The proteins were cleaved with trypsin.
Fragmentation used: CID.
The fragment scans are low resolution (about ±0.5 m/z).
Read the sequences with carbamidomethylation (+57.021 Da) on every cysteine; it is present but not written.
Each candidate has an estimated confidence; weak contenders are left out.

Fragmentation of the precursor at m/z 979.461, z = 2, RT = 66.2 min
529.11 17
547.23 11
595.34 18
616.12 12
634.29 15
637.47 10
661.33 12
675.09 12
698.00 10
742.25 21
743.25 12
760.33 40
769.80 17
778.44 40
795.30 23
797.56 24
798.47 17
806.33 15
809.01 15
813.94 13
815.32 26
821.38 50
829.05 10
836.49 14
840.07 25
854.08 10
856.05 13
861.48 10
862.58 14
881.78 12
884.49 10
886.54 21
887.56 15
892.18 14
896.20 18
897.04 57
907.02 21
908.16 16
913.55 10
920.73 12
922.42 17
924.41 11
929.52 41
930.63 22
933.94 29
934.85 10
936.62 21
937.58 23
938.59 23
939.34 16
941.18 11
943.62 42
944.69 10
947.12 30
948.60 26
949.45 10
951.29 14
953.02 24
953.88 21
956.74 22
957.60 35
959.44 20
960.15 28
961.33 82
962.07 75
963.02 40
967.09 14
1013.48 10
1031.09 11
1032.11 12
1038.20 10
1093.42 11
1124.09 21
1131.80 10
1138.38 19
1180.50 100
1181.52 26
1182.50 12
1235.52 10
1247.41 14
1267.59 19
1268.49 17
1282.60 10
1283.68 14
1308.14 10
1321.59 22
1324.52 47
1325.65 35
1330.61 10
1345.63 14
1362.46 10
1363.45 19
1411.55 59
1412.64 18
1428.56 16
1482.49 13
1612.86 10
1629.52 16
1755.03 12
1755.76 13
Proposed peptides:
1. GTAVFASGSPFDPVEYEGK, firm, 99%
Modified residues: none; Chemical formula: C89H128N20O30; Calculated monoisotopic mass: 1956.9105 Da; Share of listed intensity explained: 25%; Cleavages seen: 7 of 18; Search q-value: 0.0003; Precursor neutral mass: 1956.907 Da; Order not fixed by the main ion series: G1-V4, P10-D12, P13-K19
Peak identities: 1180.50 y10; 1411.55 y13; 821.38 y7; 1324.52 y12; 778.44 b9; 760.33 b9-18; 1325.65 y12 13C; 1181.52 y10 13C; 815.32 y15^2; 1267.59 y11; 1412.64 y13 13C; 1268.49 y11 13C; 634.29 b7; 1482.49 y14; 547.23 b6